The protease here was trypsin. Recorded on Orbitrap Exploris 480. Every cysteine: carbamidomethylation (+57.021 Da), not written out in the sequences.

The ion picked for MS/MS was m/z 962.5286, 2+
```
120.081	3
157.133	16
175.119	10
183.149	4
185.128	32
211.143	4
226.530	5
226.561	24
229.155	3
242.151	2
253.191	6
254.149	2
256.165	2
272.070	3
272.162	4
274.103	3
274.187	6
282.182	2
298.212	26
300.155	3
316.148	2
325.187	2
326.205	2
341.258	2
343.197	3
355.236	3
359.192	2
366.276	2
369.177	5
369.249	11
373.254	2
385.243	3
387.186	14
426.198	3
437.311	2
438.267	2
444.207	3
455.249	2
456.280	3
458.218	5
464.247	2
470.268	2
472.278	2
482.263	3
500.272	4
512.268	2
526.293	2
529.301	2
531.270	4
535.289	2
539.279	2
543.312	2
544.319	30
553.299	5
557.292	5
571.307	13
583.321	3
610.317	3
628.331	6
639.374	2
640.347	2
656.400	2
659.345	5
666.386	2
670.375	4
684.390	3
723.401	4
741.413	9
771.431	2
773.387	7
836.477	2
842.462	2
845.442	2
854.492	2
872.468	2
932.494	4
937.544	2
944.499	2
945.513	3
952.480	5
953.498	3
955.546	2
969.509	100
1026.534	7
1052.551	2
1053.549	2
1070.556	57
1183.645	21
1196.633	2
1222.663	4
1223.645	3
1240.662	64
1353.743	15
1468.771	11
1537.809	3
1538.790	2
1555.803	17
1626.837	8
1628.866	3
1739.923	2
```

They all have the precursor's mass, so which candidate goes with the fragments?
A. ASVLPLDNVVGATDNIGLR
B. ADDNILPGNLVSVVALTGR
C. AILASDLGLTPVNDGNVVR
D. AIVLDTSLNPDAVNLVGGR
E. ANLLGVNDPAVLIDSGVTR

The answer is C, AILASDLGLTPVNDGNVVR.

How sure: 99%
Marked peaks: 157.13 (a2), 175.12 (y1), 185.13 (b2), 254.15 (int LAS-18), 272.16 (int LAS), 274.10 (int ASD), 274.19 (y2), 298.21 (b3), 316.15 (int SDL), 369.25 (b4), 373.25 (y3), 385.24 (int ILAS), 387.19 (int LASD), 426.20 (int PVND), 438.27 (b5-18), 456.28 (b5), 470.27 (y4-17), 543.31 (a6), 544.32 (y5), 553.30 (b6-18), 571.31 (b6), 583.32 (y11-18^2), 656.40 (a7), 659.35 (y6), 666.39 (b7-18), 684.39 (b7), 723.40 (b8-18), 741.41 (b8), 773.39 (y7), 836.48 (b9-18), 854.49 (b9), 952.48 (y9-17), 955.55 (b10), 969.51 (y9), 1052.55 (y10-18), 1070.56 (y10), 1183.65 (y11), 1223.65 (y12-17), 1240.66 (y12), 1353.74 (y13), 1468.77 (y14), 1538.79 (y15-17), 1555.80 (y15), 1626.84 (y16), 1739.92 (y17)